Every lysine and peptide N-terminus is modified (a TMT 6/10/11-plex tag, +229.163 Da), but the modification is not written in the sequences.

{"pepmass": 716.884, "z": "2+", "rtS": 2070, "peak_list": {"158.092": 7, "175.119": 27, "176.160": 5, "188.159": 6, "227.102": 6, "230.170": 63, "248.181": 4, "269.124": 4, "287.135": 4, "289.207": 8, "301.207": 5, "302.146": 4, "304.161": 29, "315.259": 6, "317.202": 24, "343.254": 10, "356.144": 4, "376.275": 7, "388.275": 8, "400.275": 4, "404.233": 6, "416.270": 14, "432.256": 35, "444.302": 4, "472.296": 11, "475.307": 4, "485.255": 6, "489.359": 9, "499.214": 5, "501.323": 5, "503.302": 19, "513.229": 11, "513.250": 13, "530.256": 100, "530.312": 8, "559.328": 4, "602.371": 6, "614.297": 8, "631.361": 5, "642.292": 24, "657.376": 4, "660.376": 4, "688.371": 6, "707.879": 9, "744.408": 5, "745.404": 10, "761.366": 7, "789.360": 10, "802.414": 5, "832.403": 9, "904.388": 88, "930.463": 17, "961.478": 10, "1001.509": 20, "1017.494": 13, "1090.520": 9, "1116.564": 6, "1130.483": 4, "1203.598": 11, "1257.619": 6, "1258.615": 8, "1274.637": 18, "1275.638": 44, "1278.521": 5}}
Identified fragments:
175.119: y1
432.256: y4
930.463: y10
1017.494: y11
1116.564: y12
317.202: b1
416.270: b2
503.302: b3
657.376: b5
744.408: b6
1001.509: b9
158.092: y1-NH3
302.146: y3-NH3
530.256: y5-NH3
289.207: a1
388.275: a2
475.307: a3
707.879: parent-H2O^2+
287.135: internal GSAA
499.214: internal PGSAAD
230.170: whole tag
Best candidate: SVSPGSAADLSGR
Match confidence: 99%
Modifications: only the fixed ones; Formula: C56[13C]4H102N17[15N]O22; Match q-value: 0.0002; Source protein: Patj homolog (Patj, Q9NB04); Location: 349-361; Species: Drosophila melanogaster; Precursor neutral mass: 1431.753 Da

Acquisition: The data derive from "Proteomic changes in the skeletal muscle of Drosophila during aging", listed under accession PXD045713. Origin (species): Drosophila melanogaster. Recorded for this sample: run type: fraction series; strain: w1118; material: thorax (skeletal muscle), male; mixed conditions: age 1 week and 8 weeks; fraction: 10. Proteins were proteolysed with trypsin. Acquisition details: instrument Orbitrap Fusion, fragmentation HCD.